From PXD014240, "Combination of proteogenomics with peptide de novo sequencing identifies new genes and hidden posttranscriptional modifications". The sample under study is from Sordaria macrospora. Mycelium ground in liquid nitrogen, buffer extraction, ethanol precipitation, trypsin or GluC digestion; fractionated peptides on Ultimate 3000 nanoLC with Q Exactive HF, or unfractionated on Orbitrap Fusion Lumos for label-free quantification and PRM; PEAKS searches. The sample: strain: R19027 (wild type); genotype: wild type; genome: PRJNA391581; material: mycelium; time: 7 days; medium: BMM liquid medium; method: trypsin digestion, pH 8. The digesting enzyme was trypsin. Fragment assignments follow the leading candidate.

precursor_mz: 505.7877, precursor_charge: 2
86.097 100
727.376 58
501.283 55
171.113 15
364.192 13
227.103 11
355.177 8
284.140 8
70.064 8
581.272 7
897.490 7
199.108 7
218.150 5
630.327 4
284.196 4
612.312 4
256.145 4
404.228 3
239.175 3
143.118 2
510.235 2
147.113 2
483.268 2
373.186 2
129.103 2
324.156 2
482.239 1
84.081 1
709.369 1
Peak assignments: y1 +K 147.113; y2 +A 218.150; y3 +W 404.228; y4 +P 501.283; y5 +E 630.327; y6 +P 727.376; y6++ 364.192; y8 +GL 897.490; b2 +LG 171.113; b3 +L 284.196; y1-H2O 129.103; y4-H2O 483.268; y5-H2O 612.312; y6-H2O 709.369; a2 143.118; int(PE-CO) 199.108; int(PE) 227.103; int(PW-CO) 256.145; int(PW) 284.140; int(PEP) 324.156; int(PWA) 355.177; int(PEPW) 510.235; int(PEPWA) 581.272; imm. P 70.064; imm. K-NH3 84.081; imm. L/I 86.097
Assignment: LGLPEPWAK - almost certain, 99%
Modifications: none
Matched intensity: 98%
Protein: Enoyl reductase (ER) domain-containing protein (SMACR_06438, A0A8S8ZKD0)
Position in protein: 133-141
Taxon: Sordaria macrospora
Observed mass: 1009.561 Da
Stretches of unproven order: none